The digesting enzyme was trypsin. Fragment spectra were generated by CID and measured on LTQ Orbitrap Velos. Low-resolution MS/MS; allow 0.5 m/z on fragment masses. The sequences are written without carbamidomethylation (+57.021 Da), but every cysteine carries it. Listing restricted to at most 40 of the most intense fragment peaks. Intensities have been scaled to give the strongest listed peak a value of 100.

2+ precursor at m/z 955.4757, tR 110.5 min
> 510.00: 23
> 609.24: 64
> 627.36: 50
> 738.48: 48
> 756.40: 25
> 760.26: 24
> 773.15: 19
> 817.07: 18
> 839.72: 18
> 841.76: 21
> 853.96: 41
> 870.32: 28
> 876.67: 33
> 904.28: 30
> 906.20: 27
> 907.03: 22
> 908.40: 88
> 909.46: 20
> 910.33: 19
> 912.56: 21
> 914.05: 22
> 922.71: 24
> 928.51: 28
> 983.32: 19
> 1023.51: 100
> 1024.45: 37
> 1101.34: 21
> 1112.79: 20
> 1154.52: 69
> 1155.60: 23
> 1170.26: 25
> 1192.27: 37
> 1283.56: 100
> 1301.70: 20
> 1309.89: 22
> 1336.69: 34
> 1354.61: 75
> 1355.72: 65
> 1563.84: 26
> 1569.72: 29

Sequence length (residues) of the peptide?
The peptide is 17 residues long.

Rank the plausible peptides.
  VLETLAEMDGLEDFLSK (high)

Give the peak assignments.
609.24 [y5] | 627.36 [b6] | 738.48 [y6 or b7-H2O] | 756.40 [b7] | 906.20 [y16++] | 908.40 [y8] | 909.46 [y8 M+1] | 1023.51 [y9] | 1024.45 [y9 M+1] | 1154.52 [y10] | 1155.60 [y10 M+1] | 1283.56 [y11] | 1301.70 [b12] | 1354.61 [y12] | 1355.72 [y12 M+1] | 1563.84 [b14]

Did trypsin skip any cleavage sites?
There are none.